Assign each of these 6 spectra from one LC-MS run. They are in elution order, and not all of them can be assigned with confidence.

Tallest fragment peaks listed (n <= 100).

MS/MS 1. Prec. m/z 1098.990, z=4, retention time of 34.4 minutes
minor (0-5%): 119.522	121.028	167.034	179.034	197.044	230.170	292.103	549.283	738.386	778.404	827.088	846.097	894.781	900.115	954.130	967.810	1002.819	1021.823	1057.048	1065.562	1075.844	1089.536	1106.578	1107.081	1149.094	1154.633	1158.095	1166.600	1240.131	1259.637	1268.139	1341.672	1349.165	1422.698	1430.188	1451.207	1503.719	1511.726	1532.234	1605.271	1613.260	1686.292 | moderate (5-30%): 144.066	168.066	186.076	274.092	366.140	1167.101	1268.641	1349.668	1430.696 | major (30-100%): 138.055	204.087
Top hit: not identified
Neutral mass: 4391.931 Da

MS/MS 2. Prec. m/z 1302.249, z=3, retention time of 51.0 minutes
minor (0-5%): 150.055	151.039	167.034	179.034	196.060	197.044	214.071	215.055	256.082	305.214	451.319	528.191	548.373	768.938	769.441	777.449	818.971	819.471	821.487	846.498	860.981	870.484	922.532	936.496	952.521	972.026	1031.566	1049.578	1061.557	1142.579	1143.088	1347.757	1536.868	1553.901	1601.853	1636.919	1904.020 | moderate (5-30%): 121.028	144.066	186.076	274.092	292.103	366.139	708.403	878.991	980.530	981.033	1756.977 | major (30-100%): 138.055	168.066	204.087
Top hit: (tmtpro)-GGNVTLPC(cam)K(tmtpro) plus an N-glycan near 2351 Da; its composition is open
Conf.: 90%
Neutral mass: 3903.725 Da
Explained peaks: 451.319 = y1, 708.403 = y3, 821.487 = y4, 922.532 = y5, 846.498 = b6, 138.055 = ox HexNAc fragment, 144.066 = ox HexNAc fragment, 168.066 = ox HexNAc-2H2O, 186.076 = ox HexNAc-H2O, 204.087 = ox HexNAc, 274.092 = ox NeuAc-H2O, 292.103 = ox NeuAc, 366.139 = ox HexHexNAc, 528.191 = ox Hex2HexNAc, 777.449 = Y0^2+, 878.991 = Y1^2+, 980.530 = Y2^2+, 1061.557 = Y3^2+, 1142.579 = Y4^2+, 1553.901 = Y0, 1756.977 = Y1, 305.214 = tag ion, 981.033 = Y2^2+ isotope, 1143.088 = Y4^2+ isotope

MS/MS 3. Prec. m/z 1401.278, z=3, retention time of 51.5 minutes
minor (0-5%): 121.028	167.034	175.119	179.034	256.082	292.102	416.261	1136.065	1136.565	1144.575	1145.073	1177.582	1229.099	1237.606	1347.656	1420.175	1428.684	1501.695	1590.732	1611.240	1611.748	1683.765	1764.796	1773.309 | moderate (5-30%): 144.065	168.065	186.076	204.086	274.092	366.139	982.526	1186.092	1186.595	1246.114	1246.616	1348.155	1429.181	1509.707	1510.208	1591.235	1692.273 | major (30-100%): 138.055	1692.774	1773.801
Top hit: none found
Neutral mass: 4200.812 Da

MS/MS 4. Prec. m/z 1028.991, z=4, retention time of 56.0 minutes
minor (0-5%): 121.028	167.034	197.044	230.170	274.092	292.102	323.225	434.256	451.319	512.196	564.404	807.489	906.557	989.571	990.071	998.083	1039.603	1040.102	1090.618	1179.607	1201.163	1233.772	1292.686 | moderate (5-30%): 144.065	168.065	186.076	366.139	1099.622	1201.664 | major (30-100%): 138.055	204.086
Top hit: (tmtpro)-EVNDTLLVNELK(tmtpro) with an N-glycan of about 2118 Da, composition not settled
Conf.: 90%
Neutral mass: 4111.935 Da
Explained peaks: 451.319 = y1, 564.404 = y2, 807.489 = y4, 906.557 = y5, 1233.772 = y8, 434.256 = b1, 138.055 = ox HexNAc fragment, 144.065 = ox HexNAc fragment, 168.065 = ox HexNAc-2H2O, 186.076 = ox HexNAc-H2O, 204.086 = ox HexNAc, 366.139 = ox HexHexNAc, 512.196 = ox HexHexNAcFuc, 998.083 = Y0^2+, 1099.622 = Y1^2+, 1201.163 = Y2^2+, 1201.664 = Y2^2+ isotope

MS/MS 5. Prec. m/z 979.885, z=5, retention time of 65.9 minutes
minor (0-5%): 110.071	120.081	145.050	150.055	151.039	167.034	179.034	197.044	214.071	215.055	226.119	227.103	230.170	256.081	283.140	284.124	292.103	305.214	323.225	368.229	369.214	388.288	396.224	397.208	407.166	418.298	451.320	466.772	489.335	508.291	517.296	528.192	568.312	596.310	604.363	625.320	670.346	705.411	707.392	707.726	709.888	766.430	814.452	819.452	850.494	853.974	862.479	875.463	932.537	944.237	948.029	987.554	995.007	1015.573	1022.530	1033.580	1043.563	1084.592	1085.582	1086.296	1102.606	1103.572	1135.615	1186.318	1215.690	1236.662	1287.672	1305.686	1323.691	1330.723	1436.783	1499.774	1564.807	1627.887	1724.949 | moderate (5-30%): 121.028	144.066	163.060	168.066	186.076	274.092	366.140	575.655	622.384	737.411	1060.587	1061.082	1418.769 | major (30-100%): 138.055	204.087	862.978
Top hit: no confident match
Neutral mass: 4894.389 Da

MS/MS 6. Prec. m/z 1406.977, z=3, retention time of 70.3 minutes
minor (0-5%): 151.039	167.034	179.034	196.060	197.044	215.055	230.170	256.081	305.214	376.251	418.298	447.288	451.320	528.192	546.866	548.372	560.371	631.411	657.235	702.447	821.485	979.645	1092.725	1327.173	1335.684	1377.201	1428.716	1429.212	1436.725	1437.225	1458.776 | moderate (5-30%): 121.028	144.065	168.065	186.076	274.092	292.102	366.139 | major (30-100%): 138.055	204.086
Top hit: unidentified
Neutral mass: 4217.909 Da

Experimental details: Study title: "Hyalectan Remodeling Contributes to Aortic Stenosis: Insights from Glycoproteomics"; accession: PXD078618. The biological material was derived from Homo sapiens. Guanidine HCl extracts of valve leaflets; reduction, alkylation, trypsin/LysC digestion, C18 cleanup, TMTpro 16plex labelling, HILIC-Z glycopeptide enrichment into 16 fractions; nanoLC C18 on Orbitrap Ascend with HCD-alt-EThcD. Recorded for this sample: material: aortic valve leaflet; extract: guanidine HCl extract, glycopeptide enriched (HILIC-Z); multiplexed groups: control valve, noncalcified and calcified regions of diseased valve, pooled reference. Digestion enzyme: trypsin. Fragment spectra were generated by HCD and measured on Orbitrap Ascend.